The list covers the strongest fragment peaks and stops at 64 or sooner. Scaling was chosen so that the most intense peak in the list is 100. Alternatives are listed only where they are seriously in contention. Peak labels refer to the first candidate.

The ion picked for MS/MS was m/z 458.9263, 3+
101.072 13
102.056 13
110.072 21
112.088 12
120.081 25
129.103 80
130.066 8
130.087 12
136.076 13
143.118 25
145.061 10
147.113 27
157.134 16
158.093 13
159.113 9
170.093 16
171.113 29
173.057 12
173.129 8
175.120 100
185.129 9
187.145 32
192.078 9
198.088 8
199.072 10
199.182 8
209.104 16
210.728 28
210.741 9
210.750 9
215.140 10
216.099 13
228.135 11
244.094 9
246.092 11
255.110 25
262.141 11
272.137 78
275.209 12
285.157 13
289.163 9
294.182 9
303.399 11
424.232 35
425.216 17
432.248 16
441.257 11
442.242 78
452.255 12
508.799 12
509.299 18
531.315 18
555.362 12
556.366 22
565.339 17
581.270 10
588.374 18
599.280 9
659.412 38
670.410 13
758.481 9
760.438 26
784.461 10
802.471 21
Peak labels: 147.113 (y1 +K); 275.209 (y2 +K); 588.374 (y5 +EAL); 659.412 (y6 +A); 758.481 (y7 +V); 216.099 (b2 +QS); 129.103 (y1-H2O); 130.087 (y1-NH3); 198.088 (b2-H2O); 199.072 (b2-NH3); 425.216 (b4-H2O); 599.280 (b6-H2O); 101.072 (a1); 102.056 (imm. E)
Possible identities:
1. QSVQSSVAEALKK [90%]
Modified residues: none | Precursor mass error: +4.1 ppm | Protein's organism: Drosophila melanogaster | Precursor neutral mass: 1373.757 Da | Cleavage: one end was not made by the enzyme | Residues the ladder does not order: Q1-S2, V3-S6, E9-L11

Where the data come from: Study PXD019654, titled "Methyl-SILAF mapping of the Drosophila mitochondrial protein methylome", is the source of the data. Species: Drosophila melanogaster. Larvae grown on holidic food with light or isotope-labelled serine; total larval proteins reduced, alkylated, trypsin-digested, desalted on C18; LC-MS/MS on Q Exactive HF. Protease for the digest: trypsin. Note that fragmentation was by HCD.